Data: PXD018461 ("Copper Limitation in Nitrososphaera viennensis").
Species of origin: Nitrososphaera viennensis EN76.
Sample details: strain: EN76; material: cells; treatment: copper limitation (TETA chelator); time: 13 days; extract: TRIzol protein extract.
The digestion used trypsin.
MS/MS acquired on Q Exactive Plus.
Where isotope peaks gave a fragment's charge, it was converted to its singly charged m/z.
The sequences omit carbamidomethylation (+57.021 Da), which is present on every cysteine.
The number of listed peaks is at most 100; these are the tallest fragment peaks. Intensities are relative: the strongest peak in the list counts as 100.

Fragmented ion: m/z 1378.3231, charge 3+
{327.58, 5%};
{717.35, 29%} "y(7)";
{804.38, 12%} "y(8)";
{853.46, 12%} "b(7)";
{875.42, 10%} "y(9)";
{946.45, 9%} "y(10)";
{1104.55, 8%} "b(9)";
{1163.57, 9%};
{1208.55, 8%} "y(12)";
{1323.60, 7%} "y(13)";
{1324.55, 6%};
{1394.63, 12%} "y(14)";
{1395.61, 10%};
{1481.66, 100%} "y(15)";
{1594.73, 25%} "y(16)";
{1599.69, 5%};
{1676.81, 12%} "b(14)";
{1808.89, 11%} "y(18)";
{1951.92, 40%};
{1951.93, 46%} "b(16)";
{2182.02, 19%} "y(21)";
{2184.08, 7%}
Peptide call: [Gln->pyro-Glu]-QIFIRPDNHSELQDFQPEFTLISADDFAASPASEGTR
Conf.: strong, 90%
Other possibilities: -
Modified residues: cyclisation to pyroglutamate on the N-terminus; Molecular formula: C183H270N48O62; Calculated monoisotopic mass: 4131.9450 Da; Precursor mass error: +0.6 ppm; Explained intensity: 79%; Cleavages seen: 14 of 36; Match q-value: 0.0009; Protein: Phosphoenolpyruvate carboxykinase (ATP) (pckA, A0A060HP76); Residues: 131-167; Order not fixed by the main ion series: Q1-D7, N8-H9, S10-D14, F15-Q16, P17-F19, T20-L21, D26-F27, P31-R37